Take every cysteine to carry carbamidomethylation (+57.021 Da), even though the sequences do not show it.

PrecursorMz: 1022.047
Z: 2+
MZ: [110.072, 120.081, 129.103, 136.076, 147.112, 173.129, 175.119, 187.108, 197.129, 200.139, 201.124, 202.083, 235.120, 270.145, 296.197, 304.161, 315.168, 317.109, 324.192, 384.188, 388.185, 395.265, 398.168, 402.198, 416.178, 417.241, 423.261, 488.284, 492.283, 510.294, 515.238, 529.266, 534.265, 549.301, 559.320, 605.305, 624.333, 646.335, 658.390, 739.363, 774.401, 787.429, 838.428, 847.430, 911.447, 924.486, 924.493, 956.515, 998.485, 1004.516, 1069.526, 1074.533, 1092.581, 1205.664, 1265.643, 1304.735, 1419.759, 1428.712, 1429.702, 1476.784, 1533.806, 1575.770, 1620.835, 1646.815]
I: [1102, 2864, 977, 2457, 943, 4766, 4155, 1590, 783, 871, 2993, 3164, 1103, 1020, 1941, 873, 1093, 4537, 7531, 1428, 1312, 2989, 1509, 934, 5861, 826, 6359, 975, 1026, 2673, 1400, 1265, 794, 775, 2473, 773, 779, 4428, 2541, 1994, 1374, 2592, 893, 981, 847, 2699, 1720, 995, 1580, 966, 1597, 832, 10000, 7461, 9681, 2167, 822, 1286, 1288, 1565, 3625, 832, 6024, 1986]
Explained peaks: 175.119 -> y1 | 304.161 -> y2 | 417.241 -> y3 | 488.284 -> y4 | 559.320 -> y5 | 658.390 -> y6 | 787.429 -> y7 | 924.493 -> y8 | 1092.581 -> y10 | 1205.664 -> y11 | 1304.735 -> y12 | 1419.759 -> y13 | 1476.784 -> y14 | 1533.806 -> y15 | 1620.835 -> y16 | 324.192 -> b3 | 423.261 -> b4 | 510.294 -> b5 | 624.333 -> b7 | 739.363 -> b8 | 838.428 -> b9 | 1004.516 -> y9-NH3 | 492.283 -> b5-H2O | 549.301 -> b6-H2O | 197.129 -> a2 | 296.197 -> a3 | 395.265 -> a4 | 187.108 -> internal-VS | 202.083 -> internal-SGG | 235.120 -> internal-PH | 317.109 -> internal-SGGD | 534.265 -> internal-PHEVA | 605.305 -> internal-PHEVAA | 110.072 -> imm(H)
Peptide: [Gln->pyro-Glu]-QLVVSGGDVLAPHEVAALER
P(correct): 0.99
Elemental formula: C90H147N25O29
Backbone bonds with an ion: 16 of 19
Order taken from the database: Q1-V3, A11-P12

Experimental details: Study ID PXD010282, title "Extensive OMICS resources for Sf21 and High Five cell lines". The study's record names Spodoptera frugiperda and Trichoplusia ni. Sample details: strain: Sf21; material: cells; extract: tryptic peptides, high pH reversed-phase prefractionated; method: MaxQuant Andromeda peak list, HCD FTMS. The proteins had been digested by trypsin. Fragments with a clear isotope pattern were recalculated as singly charged ions.